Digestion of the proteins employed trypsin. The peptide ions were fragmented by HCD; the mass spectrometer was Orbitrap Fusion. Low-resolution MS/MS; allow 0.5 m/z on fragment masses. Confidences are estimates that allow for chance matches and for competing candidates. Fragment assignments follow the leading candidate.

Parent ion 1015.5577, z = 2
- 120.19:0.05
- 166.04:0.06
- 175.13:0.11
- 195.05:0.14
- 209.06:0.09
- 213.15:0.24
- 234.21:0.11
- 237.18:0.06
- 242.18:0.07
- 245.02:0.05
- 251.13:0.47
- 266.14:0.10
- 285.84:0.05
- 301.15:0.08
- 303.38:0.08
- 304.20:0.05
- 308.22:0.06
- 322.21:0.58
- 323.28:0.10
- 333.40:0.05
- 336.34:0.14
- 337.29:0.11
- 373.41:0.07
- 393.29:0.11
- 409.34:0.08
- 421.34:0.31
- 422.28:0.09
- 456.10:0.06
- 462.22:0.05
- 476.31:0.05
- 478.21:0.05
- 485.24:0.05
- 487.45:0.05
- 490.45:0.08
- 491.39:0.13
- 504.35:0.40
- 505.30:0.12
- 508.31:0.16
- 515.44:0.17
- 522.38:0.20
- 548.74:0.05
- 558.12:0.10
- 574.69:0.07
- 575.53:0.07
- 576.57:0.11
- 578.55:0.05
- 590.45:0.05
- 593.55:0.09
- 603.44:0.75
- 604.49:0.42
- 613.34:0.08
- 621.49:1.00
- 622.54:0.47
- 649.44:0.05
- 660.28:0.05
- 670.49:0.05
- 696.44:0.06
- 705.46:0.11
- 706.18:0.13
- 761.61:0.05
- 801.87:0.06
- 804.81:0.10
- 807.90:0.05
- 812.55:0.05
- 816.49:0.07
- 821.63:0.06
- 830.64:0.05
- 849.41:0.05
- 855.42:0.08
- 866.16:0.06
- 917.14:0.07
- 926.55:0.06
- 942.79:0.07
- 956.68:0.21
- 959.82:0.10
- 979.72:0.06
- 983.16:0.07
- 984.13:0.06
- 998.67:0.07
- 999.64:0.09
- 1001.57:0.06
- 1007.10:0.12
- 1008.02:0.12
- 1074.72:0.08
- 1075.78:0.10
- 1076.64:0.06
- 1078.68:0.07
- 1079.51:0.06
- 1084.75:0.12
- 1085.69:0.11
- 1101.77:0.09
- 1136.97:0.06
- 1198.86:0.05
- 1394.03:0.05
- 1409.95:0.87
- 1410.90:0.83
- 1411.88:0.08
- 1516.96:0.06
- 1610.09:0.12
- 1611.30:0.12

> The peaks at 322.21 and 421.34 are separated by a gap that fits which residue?
The observed gap, 99.13, agrees with the residue mass of valine (V), 99.07.

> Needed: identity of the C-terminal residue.
Arginine, symbol R.

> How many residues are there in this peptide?
Peptide length = 20 residues.

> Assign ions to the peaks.
mz,ion
175.13,y1
303.38,y2
515.44,y4
956.68,y9
1084.75,y11
1409.95,y14
705.46,y14++
1610.09,y16
251.13,b2
322.21,b3
421.34,b4
522.38,b5
621.49,b6
1074.72,b11
613.34,y5-NH3
504.35,b5-H2O
603.44,b6-H2O
393.29,a4
593.55,a6
422.28,b4 isotope
505.30,b5-H2O isotope
622.54,b6 isotope
1410.90,y14 isotope

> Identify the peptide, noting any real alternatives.
IHAVTVPVEGAPGTADVLQR
Match confidence: 0.99